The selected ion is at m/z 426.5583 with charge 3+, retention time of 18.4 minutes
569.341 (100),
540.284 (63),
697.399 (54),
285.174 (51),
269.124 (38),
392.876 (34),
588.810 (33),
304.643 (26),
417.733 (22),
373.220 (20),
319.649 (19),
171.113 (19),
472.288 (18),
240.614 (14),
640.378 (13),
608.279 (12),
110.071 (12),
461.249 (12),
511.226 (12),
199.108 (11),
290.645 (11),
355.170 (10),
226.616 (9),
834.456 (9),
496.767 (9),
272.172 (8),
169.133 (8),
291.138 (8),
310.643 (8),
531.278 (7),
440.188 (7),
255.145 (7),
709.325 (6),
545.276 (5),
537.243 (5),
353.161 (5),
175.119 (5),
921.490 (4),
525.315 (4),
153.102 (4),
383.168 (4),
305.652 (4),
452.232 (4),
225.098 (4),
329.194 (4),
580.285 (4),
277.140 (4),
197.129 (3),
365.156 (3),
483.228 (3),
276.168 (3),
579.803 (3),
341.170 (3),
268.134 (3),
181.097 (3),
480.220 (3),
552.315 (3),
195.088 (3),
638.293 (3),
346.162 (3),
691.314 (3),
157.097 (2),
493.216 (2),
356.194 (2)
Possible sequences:
* TPSASHGAPVTPR [99%]
Elemental formula: C54H88N18O18
Theoretical neutral mass: 1276.6524 Da
Explained intensity: 77%
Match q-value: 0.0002
Precursor neutral mass: 1276.653 Da
Residues whose order the peaks leave open: none
Labelled peaks:
m/z 110.071: imm H
m/z 169.133: int PV-CO
m/z 171.113: a2
m/z 175.119: y1
m/z 181.097: b2-H2O
m/z 195.088: int HG
m/z 197.129: int PV
m/z 199.108: b2
m/z 225.098: int SH
m/z 255.145: y2-NH3
m/z 272.172: y2
m/z 276.168: y5-H2O^2
m/z 285.174: y5^2
m/z 291.138: b6^2
m/z 310.643: b7-H2O^2
m/z 319.649: b7^2
m/z 346.162: b8-H2O^2
m/z 355.170: b8^2
m/z 356.194: y3-NH3
m/z 373.220: y3
m/z 383.168: int SASH
m/z 392.876: y12^3
m/z 417.733: y8^2
m/z 461.249: y9^2
m/z 472.288: y4
m/z 480.220: int PSASH
m/z 496.767: y10^2
m/z 531.278: y11-H2O^2
m/z 537.243: int PSASHG
m/z 540.284: y11^2
m/z 552.315: y5-NH3
m/z 569.341: y5
m/z 579.803: y12-H2O^2
m/z 588.810: y12^2
m/z 638.293: b7
m/z 640.378: y6
m/z 691.314: b8-H2O
m/z 697.399: y7
m/z 709.325: b8
m/z 834.456: y8
m/z 921.490: y9

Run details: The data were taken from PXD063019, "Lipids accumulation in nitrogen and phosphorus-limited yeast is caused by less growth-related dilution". Organisms in this study: Yarrowia lipolytica and Rhodotorula toruloides. Proteins were subjected to digestion with trypsin. MS2 fragmentation method: HCD.